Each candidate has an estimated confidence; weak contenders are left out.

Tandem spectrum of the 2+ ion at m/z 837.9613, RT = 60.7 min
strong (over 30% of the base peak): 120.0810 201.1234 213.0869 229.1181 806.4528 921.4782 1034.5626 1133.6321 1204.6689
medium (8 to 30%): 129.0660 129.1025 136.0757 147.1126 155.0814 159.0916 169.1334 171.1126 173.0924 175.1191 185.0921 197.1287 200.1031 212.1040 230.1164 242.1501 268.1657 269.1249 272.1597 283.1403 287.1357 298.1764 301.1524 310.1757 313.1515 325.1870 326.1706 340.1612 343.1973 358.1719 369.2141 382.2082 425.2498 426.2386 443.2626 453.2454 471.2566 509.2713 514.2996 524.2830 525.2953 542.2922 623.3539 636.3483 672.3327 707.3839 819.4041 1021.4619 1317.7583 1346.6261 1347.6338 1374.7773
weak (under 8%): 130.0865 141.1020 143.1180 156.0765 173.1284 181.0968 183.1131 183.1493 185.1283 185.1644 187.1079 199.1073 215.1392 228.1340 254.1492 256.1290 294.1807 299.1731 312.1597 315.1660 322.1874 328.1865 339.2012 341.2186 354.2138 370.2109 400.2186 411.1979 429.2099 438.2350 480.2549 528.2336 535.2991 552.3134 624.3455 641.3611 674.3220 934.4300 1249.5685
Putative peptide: AGATGLAVIDVATNVFR
Confidence: 0.99
Modified residues: none | Theoretical neutral mass: 1673.9101 Da | Precursor mass error: -1.2 ppm | Explained intensity: 63% | Bonds covered: 14 of 16 | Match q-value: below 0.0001 | From protein: Quinone oxidoreductase-like protein 2 (Cryzl2, Q3UNZ8) | Location: 173-189 | Species: Mus musculus | Measured neutral mass: 1673.908 Da | Termini: one end was not made by the enzyme
Matched peaks: 120.08 = F immonium | 129.07 = b2 | 143.12 = int GL-CO | 155.08 = int AT-H2O | 171.11 = int GL | 173.09 = int AT | 175.12 = y1 | 185.13 = int LA | 200.10 = b3 | 201.12 = int ID-CO | 229.12 = int ID | 242.15 = int GLA | 254.15 = int TGL-H2O | 269.12 = int ATN-H2O | 272.16 = int TGL | 283.14 = b4-H2O | 287.14 = int ATN | 301.15 = b4 | 315.17 = int TNV | 322.19 = y2 | 328.19 = int VID | 340.16 = b5-H2O | 341.22 = int GLAV | 343.20 = int ATGL | 358.17 = b5 | 443.26 = a6 | 453.25 = b6-H2O | 471.26 = b6 | 509.27 = y9-NH3++ | 514.30 = a7 | 524.28 = b7-H2O | 535.30 = y4 | 542.29 = b7 | 623.35 = b8-H2O | 636.35 = y5 | 641.36 = b8 | 707.38 = y6 | 806.45 = y7 | 921.48 = y8 | 1034.56 = y9 | 1133.63 = y10 | 1204.67 = y11 | 1317.76 = y12 | 1374.78 = y13

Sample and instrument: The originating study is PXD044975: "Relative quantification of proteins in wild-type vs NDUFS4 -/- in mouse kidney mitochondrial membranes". The sample originates from Mus musculus. Sample details: material: kidney mitochondrial membranes; genotype: wild type; health: healthy; time: age 4-5 weeks. enzyme=trypsin. Which instrument and fragmentation? Q Exactive HF and HCD.